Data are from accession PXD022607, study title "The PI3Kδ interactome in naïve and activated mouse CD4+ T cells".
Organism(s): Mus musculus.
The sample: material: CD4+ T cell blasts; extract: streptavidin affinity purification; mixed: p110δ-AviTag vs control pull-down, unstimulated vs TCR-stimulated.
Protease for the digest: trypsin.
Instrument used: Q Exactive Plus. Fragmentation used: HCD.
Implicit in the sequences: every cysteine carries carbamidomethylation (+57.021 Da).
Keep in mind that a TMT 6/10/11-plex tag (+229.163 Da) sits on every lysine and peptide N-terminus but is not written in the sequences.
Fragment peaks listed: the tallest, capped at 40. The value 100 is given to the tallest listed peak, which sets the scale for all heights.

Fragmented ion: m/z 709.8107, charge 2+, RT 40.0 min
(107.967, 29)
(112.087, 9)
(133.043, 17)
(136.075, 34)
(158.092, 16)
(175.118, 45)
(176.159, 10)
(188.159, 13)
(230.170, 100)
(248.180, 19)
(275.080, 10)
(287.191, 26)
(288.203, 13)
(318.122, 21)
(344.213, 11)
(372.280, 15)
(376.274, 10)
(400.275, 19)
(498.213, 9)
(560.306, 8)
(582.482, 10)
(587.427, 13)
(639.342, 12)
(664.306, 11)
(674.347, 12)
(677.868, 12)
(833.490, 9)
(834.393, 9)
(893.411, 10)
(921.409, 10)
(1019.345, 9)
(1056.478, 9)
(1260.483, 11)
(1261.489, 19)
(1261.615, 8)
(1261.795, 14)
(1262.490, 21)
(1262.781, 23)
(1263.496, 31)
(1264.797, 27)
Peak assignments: 175.118 y1 +R, 498.213 y3 +YC, 1019.345 y7, 287.191 b1 +G, 400.275 b2 +I, 560.306 b3 +C, 674.347 b4 +N, 921.409 b6 +CS, 158.092 y1-NH3, 318.122 y2-NH3, 372.280 a2, 893.411 a6, 112.087 imm R-NH3, 133.043 imm C(cam), 136.075 imm Y, 230.170 whole tag
Likeliest peptide: GICNCSYCR - almost certain
PTMs: only the fixed ones
Elemental formula: C53[13C]4H92N17[15N]O18S3
Calculated mass: 1417.6104 Da
Mass error: -2.5 ppm
Matched intensity: 50%
Bonds covered: 6 of 8
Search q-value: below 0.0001
Protein: Cell division cycle-associated 7-like protein (Cdca7l, Q922M5)
Position in protein: 396-404
Protein's organism: Mus musculus